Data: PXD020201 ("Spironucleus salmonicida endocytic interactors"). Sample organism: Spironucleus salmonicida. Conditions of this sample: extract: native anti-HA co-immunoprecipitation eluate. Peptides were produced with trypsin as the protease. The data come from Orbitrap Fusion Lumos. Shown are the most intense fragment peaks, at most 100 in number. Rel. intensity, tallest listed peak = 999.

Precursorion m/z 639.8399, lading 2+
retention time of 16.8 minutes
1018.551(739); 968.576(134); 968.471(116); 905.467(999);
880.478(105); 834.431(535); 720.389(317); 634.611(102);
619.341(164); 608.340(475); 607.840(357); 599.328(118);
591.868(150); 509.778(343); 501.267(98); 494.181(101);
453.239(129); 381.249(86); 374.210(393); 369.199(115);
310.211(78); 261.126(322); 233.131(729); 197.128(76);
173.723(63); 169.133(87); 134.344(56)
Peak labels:
y3	369.199
y5	619.341
y6	720.389
y7	834.431
y8	905.467
y8++	453.239
y9	1018.551
y9++	509.778
b2	261.126
b3	374.210
y9-NH3++	501.267
b2-CH4SO	197.128
b3-CH4SO	310.211
b4-CH4SO	381.249
a2	233.131
p-CH4SO++	607.840
p-CH4SO++ 13C	608.340
Candidate sequences:
  M[Oxidation]IIANTHLGHR, 0.99
Molecular formula: C54H91N19O15S; Calculated monoisotopic mass: 1277.6663 Da; Mass error: -0.8 ppm; Explained intensity: 85%; Backbone bonds with an ion: 6 of 10; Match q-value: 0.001; From protein: Small ribosomal subunit protein uS2 (SS50377_18542, V6LCN2); Residues: 13-23; Precursor neutral mass: 1277.665 Da